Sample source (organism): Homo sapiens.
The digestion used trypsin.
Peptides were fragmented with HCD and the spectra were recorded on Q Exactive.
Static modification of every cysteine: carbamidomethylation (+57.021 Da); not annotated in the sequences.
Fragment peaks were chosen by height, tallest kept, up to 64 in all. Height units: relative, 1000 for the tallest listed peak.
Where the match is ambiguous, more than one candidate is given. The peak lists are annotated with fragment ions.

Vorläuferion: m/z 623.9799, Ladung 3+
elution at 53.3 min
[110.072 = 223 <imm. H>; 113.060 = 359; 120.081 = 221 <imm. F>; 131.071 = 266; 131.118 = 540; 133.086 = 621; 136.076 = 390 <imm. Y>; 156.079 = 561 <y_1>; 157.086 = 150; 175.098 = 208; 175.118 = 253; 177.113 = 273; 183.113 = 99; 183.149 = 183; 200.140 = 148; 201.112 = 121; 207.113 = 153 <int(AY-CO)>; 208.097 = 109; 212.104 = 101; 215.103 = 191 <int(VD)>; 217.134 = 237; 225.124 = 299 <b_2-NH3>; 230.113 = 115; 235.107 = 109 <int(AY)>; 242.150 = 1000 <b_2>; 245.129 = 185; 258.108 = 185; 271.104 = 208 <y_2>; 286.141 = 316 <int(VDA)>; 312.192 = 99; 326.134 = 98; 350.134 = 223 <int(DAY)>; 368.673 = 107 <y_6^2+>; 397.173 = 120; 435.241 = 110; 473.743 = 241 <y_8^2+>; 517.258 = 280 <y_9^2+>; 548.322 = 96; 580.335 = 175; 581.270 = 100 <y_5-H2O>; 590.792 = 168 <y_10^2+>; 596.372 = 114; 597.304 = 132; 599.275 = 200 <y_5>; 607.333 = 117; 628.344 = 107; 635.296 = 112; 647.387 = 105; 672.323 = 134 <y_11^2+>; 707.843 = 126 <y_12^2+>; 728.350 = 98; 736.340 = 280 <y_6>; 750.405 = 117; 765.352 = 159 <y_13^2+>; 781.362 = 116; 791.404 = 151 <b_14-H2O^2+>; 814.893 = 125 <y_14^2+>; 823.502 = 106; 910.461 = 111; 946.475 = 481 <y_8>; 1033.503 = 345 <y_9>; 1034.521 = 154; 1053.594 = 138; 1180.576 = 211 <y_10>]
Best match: IQVDAYFSPIHSQLDH - confident, 99%
Calculated mass: 1868.9057 Da
Bonds covered: 11 of 15
Source protein: Adenylosuccinate lyase (ADSL, P30566)
Protein positions: 427-442
Precursor neutral mass: 1868.918 Da
Residues whose order the peaks leave open: I1-Q2, P9-I10, S12-L14